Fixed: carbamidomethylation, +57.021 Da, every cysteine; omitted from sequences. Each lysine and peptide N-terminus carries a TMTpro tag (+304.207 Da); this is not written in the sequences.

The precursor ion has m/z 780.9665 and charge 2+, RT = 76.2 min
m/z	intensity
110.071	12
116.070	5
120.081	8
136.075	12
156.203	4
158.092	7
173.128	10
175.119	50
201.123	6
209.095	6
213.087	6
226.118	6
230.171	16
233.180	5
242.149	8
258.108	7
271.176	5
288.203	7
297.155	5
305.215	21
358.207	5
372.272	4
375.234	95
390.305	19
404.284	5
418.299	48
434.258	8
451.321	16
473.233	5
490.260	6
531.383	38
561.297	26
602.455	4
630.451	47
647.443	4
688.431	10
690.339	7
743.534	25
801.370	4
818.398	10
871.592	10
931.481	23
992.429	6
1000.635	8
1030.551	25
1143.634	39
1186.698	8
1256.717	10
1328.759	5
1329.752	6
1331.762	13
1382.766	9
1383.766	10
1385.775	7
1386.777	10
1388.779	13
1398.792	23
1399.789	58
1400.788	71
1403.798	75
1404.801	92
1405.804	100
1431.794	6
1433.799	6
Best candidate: LLVLQEADSIR
How sure: 99%
Molecular formula: C63[13C]7H122N16[15N]2O21 | Theoretical neutral mass: 1559.9207 Da | Precursor error: -1.5 ppm | Intensity explained: 47% | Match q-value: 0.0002 | Order taken from the database: none
Annotation:
110.071	12	unassigned
116.070	5	unassigned
120.081	8	unassigned
136.075	12	unassigned
156.203	4	unassigned
158.092	7	y1-NH3
173.128	10	int SI-CO
175.119	50	y1
201.123	6	int SI
209.095	6	unassigned
213.087	6	unassigned
226.118	6	unassigned
230.171	16	unassigned
233.180	5	unassigned
242.149	8	int LQ
258.108	7	int QE
271.176	5	y2-NH3
288.203	7	y2
297.155	5	unassigned
305.215	21	tag ion
358.207	5	y3-NH3
372.272	4	unassigned
375.234	95	y3
390.305	19	a1
404.284	5	unassigned
418.299	48	b1
434.258	8	unassigned
451.321	16	unassigned
473.233	5	y4-NH3
490.260	6	y4
531.383	38	b2
561.297	26	y5
602.455	4	a3
630.451	47	b3
647.443	4	unassigned
688.431	10	unassigned
690.339	7	y6
743.534	25	b4
801.370	4	y7-NH3
818.398	10	y7
871.592	10	b5
931.481	23	y8
992.429	6	unassigned
1000.635	8	b6
1030.551	25	y9
1143.634	39	y10
1186.698	8	b8
1256.717	10	unassigned
1328.759	5	unassigned
1329.752	6	unassigned
1331.762	13	unassigned
1382.766	9	unassigned
1383.766	10	unassigned
1385.775	7	unassigned
1386.777	10	unassigned
1388.779	13	unassigned
1398.792	23	unassigned
1399.789	58	unassigned
1400.788	71	unassigned
1403.798	75	unassigned
1404.801	92	unassigned
1405.804	100	unassigned
1431.794	6	unassigned
1433.799	6	unassigned

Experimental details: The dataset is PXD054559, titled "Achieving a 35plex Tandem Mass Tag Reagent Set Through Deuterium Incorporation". The sample was sourced from Homo sapiens. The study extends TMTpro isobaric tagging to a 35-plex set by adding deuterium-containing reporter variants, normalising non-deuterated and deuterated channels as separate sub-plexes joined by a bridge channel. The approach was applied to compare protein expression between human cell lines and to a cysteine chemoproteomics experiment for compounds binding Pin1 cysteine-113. The sample: material: cells. Proteins were proteolysed with trypsin. Fragmented using HCD.